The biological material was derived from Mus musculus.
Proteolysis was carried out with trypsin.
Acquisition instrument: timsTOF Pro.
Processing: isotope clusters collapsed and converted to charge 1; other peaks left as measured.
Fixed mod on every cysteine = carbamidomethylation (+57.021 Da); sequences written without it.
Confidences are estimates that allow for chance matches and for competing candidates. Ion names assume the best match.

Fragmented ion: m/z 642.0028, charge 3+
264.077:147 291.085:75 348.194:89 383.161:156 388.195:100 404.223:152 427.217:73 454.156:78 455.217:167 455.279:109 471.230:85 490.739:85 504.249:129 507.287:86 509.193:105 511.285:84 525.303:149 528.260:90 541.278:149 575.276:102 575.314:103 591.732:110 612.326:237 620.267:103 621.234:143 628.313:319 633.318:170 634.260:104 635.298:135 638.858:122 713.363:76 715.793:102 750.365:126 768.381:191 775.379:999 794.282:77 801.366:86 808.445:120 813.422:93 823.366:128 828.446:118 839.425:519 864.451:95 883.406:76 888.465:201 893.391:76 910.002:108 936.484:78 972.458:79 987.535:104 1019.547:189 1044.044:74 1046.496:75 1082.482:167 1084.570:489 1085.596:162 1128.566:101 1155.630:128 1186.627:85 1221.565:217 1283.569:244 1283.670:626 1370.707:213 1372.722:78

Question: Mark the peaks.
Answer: 404.223 -> y_4 | 541.278 -> y_5 +H | 628.313 -> y_6 +S | 775.379 -> y_7 +F | 388.195 -> y_7^2 | 888.465 -> y_8 +I | 987.535 -> y_9 +V | 1084.570 -> y_10 +P | 1155.630 -> y_11 +A | 1283.670 -> y_12 +Q | 1370.707 -> y_13 +S | 455.217 -> b_4 | 823.366 -> b_8-NH3 | 427.217 -> a_4

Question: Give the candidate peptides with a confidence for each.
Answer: (pyro)-QTLEVSQAPVIFSHSAAR (99%)

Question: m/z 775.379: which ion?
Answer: At m/z 775.379: y_7, corresponding to the last 7 residues (FSHSAAR), charge 1+.

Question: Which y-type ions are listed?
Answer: y4, y5, y6, y7, y8, y9, y10, y11, y12 and y13.